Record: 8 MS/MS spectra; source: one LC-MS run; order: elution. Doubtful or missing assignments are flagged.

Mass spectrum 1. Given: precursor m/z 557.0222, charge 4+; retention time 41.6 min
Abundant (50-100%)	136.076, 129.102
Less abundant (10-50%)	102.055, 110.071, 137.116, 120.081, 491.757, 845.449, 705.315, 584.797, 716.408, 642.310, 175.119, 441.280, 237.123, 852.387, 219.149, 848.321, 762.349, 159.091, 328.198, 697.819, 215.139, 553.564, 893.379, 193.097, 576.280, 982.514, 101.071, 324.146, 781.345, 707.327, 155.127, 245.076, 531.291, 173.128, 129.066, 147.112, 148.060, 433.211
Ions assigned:
| m/z | ion |
|---|---|
| 101.071 | Q immonium |
| 102.055 | E immonium |
| 110.071 | H immonium |
| 159.091 | W immonium |
| 175.119 | y1+ |
| 328.198 | b4+ |
| 441.280 | b5+ |
| 491.757 | y8++ |
| 531.291 | y4+ |
| 576.280 | y9-NH3++ |
| 584.797 | y9++ |
| 642.310 | y10++ |
| 697.819 | y11-H2O++ |
| 716.408 | y6+ |
| 762.349 | y12-NH3++ |
| 845.449 | y7+ |
| 982.514 | y8+ |
Candidates, best first:
- KAAGIDEQEN[Deamidated]WHEGKENIR - 0.95
Bonds covered: 9 of 18; From protein: Cytosol aminopeptidase (LAP3, P28838); Neutral mass: 2224.060 Da

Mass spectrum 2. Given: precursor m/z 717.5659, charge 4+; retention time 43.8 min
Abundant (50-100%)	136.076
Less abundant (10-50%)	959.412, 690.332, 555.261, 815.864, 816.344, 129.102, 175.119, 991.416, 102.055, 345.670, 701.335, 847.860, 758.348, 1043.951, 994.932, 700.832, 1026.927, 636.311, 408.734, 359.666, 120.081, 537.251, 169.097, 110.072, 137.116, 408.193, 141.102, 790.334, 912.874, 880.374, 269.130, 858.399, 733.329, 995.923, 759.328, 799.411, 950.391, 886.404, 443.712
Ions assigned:
| m/z | ion |
|---|---|
| 102.055 | E immonium |
| 110.072 | H immonium |
| 120.081 | F immonium |
| 136.076 | Y immonium |
| 141.102 | int(PA-CO) |
| 169.097 | int(PA) |
| 175.119 | y1+ |
| 269.130 | b5-H2O++ |
| 359.666 | b6++ |
| 408.193 | b7++ |
| 408.734 | y7++ |
| 443.712 | b8++ |
| 537.251 | b5-H2O+ |
| 555.261 | b5+ |
| 758.348 | y14-CH4SO++ |
| 790.334 | y14++ |
| 799.411 | y7-NH3+ |
| 847.860 | y15++ |
| 886.404 | b8+ |
| 959.412 | y18-CH4SO++ |
| 991.416 | y18++ |
| 994.932 | y19-CH4SO++ |
| 1026.927 | y19++ |
Candidates, best first:
- SRHSSYPAGTEDDEGM[Oxidation]GEEPSPFRGR - 0.90
Bonds covered: 8 of 25; From protein: Bcl2-associated agonist of cell death (BAD, Q92934); Neutral mass: 2866.234 Da

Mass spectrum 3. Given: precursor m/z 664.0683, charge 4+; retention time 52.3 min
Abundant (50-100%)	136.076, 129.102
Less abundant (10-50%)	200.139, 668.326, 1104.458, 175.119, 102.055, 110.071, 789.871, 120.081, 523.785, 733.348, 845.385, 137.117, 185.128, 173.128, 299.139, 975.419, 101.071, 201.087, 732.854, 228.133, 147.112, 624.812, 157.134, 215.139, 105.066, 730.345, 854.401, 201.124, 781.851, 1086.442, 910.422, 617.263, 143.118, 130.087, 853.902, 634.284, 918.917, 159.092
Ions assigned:
| m/z | ion |
|---|---|
| 101.071 | a1+ |
| 102.055 | E immonium |
| 120.081 | b2-H2O++ |
| 175.119 | y1+ |
| 523.785 | y8++ |
| 617.263 | b5-NH3+ |
| 624.812 | y10++ |
| 634.284 | b5+ |
| 668.326 | y11++ |
| 730.345 | b6-NH3+ |
| 732.854 | y12++ |
| 789.871 | y13++ |
| 845.385 | y14-NH3++ |
| 853.902 | y14++ |
| 854.401 | y14++ iso1 |
Candidates, best first:
- QKDFDIAEQNESSDEESLRKER - 0.90
Bonds covered: 8 of 21; From protein: DnaJ homolog subfamily C member 1 (DNAJC1, Q96KC8); Neutral mass: 2652.244 Da

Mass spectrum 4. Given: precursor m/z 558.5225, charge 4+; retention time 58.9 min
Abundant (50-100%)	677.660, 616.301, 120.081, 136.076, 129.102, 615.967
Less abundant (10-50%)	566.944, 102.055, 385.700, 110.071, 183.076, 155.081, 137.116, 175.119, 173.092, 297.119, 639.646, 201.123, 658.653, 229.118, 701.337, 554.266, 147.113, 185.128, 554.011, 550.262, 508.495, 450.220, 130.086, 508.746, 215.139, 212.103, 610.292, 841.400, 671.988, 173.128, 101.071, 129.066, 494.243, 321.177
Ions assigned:
| m/z | ion |
|---|---|
| 101.071 | Q immonium |
| 102.055 | a1+ |
| 120.081 | F immonium |
| 136.076 | Y immonium |
| 173.092 | a2+ |
| 175.119 | y1+ |
| 183.076 | b2-H2O+ |
| 297.119 | b4-H2O+ |
| 321.177 | y4++ |
| 385.700 | y5++ |
| 450.220 | y6++ |
| 550.262 | y8++ |
| 554.011 | parent-NH3++++ |
| 554.266 | parent-NH3++++ iso1 |
Candidates, best first:
- EAGGAFGKREQAEEERYFR isolated at M+1 - 0.65
- EAGGAFGKREQ[Deamidated]AEEERYFR - 0.20
Either deamidation, or the instrument picked a heavier isotope.
From protein: ATPase inhibitor, mitochondrial (ATP5IF1, Q9UII2); Neutral mass: 2230.061 Da (M+1 peak)

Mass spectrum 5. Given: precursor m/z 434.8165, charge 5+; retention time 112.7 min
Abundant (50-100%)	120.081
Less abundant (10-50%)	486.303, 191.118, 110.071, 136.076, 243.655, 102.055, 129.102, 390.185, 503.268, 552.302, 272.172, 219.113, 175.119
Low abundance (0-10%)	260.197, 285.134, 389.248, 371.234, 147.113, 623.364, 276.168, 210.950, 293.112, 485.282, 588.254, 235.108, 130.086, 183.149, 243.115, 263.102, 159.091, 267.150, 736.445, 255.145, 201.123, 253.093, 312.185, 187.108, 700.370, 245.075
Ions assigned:
| m/z | ion |
|---|---|
| 102.055 | E immonium |
| 110.071 | H immonium |
| 120.081 | F immonium |
| 159.091 | W immonium |
| 175.119 | y1+ |
| 191.118 | a2+ |
| 219.113 | b2+ |
| 235.108 | int(FD-CO) |
| 243.655 | y4++ |
| 245.075 | int(DE) |
| 253.093 | int(DH) |
| 263.102 | int(FD) |
| 276.168 | y2+ |
| 312.185 | y5++ |
| 389.248 | y3+ |
| 486.303 | y4+ |
| 623.364 | y5+ |
| 736.445 | y6+ |
Candidates, best first:
- AFFDEEEDHWKLHPITR - 0.90
Bonds covered: 7 of 16; From protein: Kinesin-like protein KIF3B (KIF3B, O15066); Neutral mass: 2169.046 Da

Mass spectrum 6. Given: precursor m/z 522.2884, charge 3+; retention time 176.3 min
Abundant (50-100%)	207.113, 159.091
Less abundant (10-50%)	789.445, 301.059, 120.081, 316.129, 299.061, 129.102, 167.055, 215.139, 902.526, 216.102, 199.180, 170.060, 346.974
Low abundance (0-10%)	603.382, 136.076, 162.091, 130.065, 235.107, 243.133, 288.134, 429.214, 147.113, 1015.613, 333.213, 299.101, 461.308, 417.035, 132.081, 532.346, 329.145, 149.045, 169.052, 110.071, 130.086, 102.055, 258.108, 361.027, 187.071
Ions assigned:
| m/z | ion |
|---|---|
| 102.055 | E immonium |
| 120.081 | F immonium |
| 129.102 | y1-H2O+ |
| 130.086 | y1-NH3+ |
| 147.113 | y1+ |
| 159.091 | W immonium |
| 187.071 | int(GE) |
| 207.113 | a2+ |
| 215.139 | int(EL-CO) |
| 235.107 | b2+ |
| 243.133 | int(EL) |
| 258.108 | int(GEA) |
| 288.134 | int(WE-CO) |
| 316.129 | int(WE) |
| 329.145 | int(GEAA) |
| 333.213 | y3+ |
| 429.214 | int(WEL) |
| 461.308 | y4+ |
| 532.346 | y5+ |
| 603.382 | y6+ |
| 789.445 | y8+ |
| 902.526 | y9+ |
| 1015.613 | y10+ |
Candidates, best first:
- SFWELIGEAAKSVK - 0.99
Bonds covered: 9 of 13; From protein: Protein S100-A14 (S100A14, Q9HCY8); Neutral mass: 1563.843 Da

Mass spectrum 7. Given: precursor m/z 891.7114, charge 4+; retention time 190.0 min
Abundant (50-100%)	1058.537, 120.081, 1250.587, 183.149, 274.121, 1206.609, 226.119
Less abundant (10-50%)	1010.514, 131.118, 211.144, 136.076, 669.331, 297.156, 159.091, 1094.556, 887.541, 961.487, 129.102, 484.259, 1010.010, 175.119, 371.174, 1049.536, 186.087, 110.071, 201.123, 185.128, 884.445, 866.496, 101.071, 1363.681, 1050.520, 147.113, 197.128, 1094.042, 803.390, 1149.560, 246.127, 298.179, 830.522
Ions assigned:
| m/z | ion |
|---|---|
| 101.071 | Q immonium |
| 110.071 | H immonium |
| 120.081 | F immonium |
| 159.091 | W immonium |
| 175.119 | y1+ |
| 183.149 | int(PI-CO) |
| 186.087 | int(NA) |
| 201.123 | int(IS) |
| 211.144 | int(PI) |
| 226.119 | int(PQ) |
| 246.127 | a2+ |
| 274.121 | b2+ |
| 297.156 | int(APQ) |
| 298.179 | int(PIS) |
| 371.174 | b3+ |
| 484.259 | b4+ |
| 669.331 | int(PISWNA) |
| 884.445 | y15++ |
| 961.487 | y17++ |
| 1010.010 | y18++ |
| 1010.514 | y18++ iso1 |
| 1049.536 | y19-H2O++ |
| 1058.537 | y19++ |
| 1094.042 | y20++ |
| 1149.560 | y21-NH3++ |
| 1206.609 | y22++ |
| 1250.587 | y10+ |
| 1363.681 | y11+ |
Candidates, best first:
- LC[Carbamidomethyl]PIPISWNAPQAPPGPGPHLLPSNEC[Carbamidomethyl]VELFR - 0.90
Bonds covered: 12 of 31; From protein: Interferon regulatory factor 9 (IRF9, Q00978); Neutral mass: 3562.816 Da

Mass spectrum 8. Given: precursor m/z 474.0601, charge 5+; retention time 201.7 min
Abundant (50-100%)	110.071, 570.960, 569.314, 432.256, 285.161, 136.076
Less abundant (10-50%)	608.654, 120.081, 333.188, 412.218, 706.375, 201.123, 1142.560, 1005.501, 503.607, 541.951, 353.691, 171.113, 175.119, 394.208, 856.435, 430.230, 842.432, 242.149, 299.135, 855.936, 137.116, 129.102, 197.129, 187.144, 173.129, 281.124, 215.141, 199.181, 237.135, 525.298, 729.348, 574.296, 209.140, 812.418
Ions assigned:
| m/z | ion |
|---|---|
| 110.071 | H immonium |
| 136.076 | Y immonium |
| 171.113 | b2+ |
| 173.129 | int(LS-CO) |
| 175.119 | y1+ |
| 187.144 | int(TL-CO) |
| 197.129 | int(TL-H2O) |
| 201.123 | int(LS) |
| 209.140 | int(HV-CO) |
| 215.141 | int(TL) |
| 237.135 | int(HV) |
| 242.149 | b3+ |
| 285.161 | y5++ |
| 333.188 | y3+ |
| 353.691 | y6++ |
| 412.218 | b5-H2O+ |
| 430.230 | b5+ |
| 432.256 | y4+ |
| 503.607 | y12+++ |
| 525.298 | b6-H2O+ |
| 541.951 | y13+++ |
| 569.314 | y5+ |
| 570.960 | y14+++ |
| 608.654 | y15+++ |
| 706.375 | y6+ |
| 812.418 | y13++ |
| 855.936 | y14++ |
| 856.435 | y14++ iso1 |
Candidates, best first:
- IGASTLLSDIERQIYHHVTGR - 0.99
Bonds covered: 12 of 20; From protein: Deoxyribose-phosphate aldolase (DERA, Q9Y315); Neutral mass: 2365.264 Da

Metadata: Source organism: Homo sapiens. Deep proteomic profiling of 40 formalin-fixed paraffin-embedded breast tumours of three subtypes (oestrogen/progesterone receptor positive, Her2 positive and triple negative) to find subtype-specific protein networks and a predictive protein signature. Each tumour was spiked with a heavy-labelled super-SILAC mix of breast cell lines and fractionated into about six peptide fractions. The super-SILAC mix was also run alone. Peptides were produced with trypsin as the protease. Peptide fragmentation: HCD.